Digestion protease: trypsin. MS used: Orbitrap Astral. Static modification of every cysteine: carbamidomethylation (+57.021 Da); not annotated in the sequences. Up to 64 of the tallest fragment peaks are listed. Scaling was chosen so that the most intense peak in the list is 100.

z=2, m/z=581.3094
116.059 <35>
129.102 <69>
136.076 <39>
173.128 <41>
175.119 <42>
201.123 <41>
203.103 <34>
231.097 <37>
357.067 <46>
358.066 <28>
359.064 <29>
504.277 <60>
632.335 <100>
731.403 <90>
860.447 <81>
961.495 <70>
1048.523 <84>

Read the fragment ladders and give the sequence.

Neutral mass 1160.604 Da (precursor m/z 581.3094, 2+).

Start at 19.018 (water plus a proton) and follow the y series from the C-terminus:
y1 175.119: +156.101 = R
y(n) 504.277: +329.158 = a stretch that the mass alone does not identify
y(n) 632.335: +128.058 = Q
y(n) 731.403: +99.068 = V
y(n) 860.447: +129.044 = E
y(n) 961.495: +101.048 = T
y(n) 1048.523: +87.028 = S
Last y -> MH+ (whole peptide): 113.09 = L/I

These singly charged ions give only part of the sequence: LSTEVQ<329.158>R. Mass does not tell L from I, so L stands for either.

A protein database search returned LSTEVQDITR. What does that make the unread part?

The gap of 329.158 is DIT, calculated 329.159.
Total: 1160.604 Da calculated, 1160.604 Da from the precursor.

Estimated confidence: high
Annotation: 173.128 is a2, 175.119 is y1, 201.123 is b2, 203.103 is internal-TE-CO, 231.097 is internal-TE, 504.277 is y4, 632.335 is y5, 731.403 is y6, 860.447 is y7, 961.495 is y8, 1048.523 is y9